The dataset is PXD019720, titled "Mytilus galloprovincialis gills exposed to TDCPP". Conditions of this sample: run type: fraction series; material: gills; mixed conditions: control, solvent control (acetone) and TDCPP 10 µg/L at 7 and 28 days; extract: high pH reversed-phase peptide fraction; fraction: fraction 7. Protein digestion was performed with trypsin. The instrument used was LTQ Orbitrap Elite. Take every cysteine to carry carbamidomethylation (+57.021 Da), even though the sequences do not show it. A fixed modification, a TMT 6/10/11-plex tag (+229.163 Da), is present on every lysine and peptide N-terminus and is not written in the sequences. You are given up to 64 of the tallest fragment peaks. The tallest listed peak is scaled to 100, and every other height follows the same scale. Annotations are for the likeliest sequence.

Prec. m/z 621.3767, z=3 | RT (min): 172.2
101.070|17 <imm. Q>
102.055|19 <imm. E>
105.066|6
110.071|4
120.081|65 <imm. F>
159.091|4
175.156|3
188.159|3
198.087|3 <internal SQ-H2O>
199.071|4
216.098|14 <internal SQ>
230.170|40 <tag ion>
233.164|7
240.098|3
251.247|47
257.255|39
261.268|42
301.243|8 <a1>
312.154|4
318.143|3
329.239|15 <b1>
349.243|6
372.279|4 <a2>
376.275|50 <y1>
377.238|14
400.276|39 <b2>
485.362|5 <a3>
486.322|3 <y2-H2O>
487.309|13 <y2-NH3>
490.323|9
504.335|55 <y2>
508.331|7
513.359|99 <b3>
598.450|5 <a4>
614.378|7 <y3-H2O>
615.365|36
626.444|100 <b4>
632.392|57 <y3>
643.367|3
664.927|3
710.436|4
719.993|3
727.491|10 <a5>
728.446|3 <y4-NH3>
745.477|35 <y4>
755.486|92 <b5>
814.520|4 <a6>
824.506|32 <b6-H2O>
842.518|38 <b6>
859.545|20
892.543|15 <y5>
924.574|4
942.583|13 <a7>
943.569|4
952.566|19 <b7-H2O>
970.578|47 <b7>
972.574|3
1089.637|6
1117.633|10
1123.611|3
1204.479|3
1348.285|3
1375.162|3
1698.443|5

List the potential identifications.
VALLESQFLQQK
Confidence: secure

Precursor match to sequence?
Referenced to the computed m/z of 621.3766, the error is +0.2 ppm.